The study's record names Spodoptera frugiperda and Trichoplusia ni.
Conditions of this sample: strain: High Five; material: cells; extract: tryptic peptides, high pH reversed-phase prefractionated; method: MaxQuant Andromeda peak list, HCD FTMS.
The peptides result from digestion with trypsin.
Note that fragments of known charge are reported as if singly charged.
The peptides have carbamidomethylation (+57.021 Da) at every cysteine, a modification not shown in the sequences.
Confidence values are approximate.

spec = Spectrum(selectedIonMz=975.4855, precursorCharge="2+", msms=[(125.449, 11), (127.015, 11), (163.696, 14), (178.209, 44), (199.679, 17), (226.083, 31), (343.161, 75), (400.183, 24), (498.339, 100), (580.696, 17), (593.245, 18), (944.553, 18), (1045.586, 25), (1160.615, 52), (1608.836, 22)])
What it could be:
1. [Acetyl]-SNVGYDLDTSGGLMPLIR (weak, 60%)
Annotation:
mz,ion
498.339,y4+
343.161,b3+
400.183,b4+
226.083,b2-H2O+